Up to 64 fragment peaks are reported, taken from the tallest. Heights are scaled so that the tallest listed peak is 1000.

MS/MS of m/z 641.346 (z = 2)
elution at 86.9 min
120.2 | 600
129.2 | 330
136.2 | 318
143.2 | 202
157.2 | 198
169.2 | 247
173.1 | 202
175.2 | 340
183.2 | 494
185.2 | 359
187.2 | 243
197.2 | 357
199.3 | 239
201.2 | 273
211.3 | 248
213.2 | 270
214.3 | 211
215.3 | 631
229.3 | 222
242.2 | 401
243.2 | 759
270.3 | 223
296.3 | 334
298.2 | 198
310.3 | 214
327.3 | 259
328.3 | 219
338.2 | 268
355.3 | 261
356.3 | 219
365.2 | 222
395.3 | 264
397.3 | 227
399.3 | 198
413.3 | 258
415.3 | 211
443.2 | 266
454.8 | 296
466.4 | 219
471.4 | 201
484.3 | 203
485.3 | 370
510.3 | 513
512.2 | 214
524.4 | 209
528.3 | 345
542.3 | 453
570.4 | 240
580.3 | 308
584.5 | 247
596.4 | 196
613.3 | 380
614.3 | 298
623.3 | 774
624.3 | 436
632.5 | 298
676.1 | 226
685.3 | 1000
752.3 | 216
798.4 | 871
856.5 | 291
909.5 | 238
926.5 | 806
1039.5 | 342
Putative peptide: ELIQIAEYFR
Conf.: 99%
Could also be: none
Modifications: none; Molecular formula: C60H92N14O17; Calculated monoisotopic mass: 1280.6765 Da; Backbone bonds with an ion: 7 of 9; Measured neutral mass: 1280.677 Da
What each peak is: 120.2 = immonium F, 136.2 = immonium Y, 157.2 = y1-H2O, 175.2 = y1, 215.3 = a2, 243.2 = b2, 338.2 = b3-H2O, 356.3 = b3, 466.4 = b4-H2O, 484.3 = b4, 485.3 = y3, 580.3 = b5-NH3, 614.3 = y4, 632.5 = p-H2O²⁺, 685.3 = y5, 798.4 = y6, 926.5 = y7, 1039.5 = y8

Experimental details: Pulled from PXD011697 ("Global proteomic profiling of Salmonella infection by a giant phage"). Origin (species): Salmonella phage SPN3US. Sample details: material: cells; medium: M9CA medium with glucose. Protein cleavage by trypsin. Run on Orbitrap Fusion Lumos. Fragment tolerance: 0.5 m/z.